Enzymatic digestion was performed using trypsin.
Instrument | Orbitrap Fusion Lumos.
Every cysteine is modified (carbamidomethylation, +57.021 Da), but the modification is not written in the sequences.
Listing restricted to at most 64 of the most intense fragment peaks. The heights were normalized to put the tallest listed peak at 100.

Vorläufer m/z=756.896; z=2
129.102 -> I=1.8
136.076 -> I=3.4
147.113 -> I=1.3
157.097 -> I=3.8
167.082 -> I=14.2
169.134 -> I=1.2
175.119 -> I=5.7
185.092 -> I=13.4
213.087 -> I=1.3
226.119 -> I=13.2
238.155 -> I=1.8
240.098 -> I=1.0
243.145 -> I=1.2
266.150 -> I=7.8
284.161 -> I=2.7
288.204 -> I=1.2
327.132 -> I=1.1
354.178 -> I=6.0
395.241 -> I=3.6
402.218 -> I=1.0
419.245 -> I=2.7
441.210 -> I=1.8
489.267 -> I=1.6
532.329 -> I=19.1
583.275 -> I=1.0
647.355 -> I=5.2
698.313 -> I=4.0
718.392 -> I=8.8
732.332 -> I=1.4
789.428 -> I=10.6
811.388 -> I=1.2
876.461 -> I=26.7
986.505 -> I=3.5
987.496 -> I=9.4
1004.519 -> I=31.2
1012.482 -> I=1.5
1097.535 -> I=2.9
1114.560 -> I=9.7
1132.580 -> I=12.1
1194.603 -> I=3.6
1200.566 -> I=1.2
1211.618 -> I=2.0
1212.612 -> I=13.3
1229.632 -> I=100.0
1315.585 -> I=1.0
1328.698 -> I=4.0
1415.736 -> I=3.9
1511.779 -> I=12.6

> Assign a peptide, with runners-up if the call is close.
PSVPQQSAADIMLR
Posterior probability: 0.99

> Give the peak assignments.
- 157.097: a2+
- 167.082: b2-H2O+
- 175.119: y1+
- 185.092: b2+
- 226.119: int PQ
- 266.150: b3-H2O+
- 284.161: b3+
- 288.204: y2+
- 354.178: int PQQ
- 402.218: y3-NH3+
- 419.245: y3+
- 441.210: int PQQS
- 532.329: y4+
- 647.355: y5+
- 718.392: y6+
- 789.428: y7+
- 876.461: y8+
- 986.505: y9-H2O+
- 987.496: y9-NH3+
- 1004.519: y9+
- 1114.560: y10-H2O+
- 1132.580: y10+
- 1211.618: y11-H2O+
- 1212.612: y11-NH3+
- 1229.632: y11+
- 1328.698: y12+
- 1415.736: y13+

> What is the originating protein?
Dynein intermediate chain 3, ciliary (g.16401, A0A1B6H019, Cuerna arida), residues 539 to 552.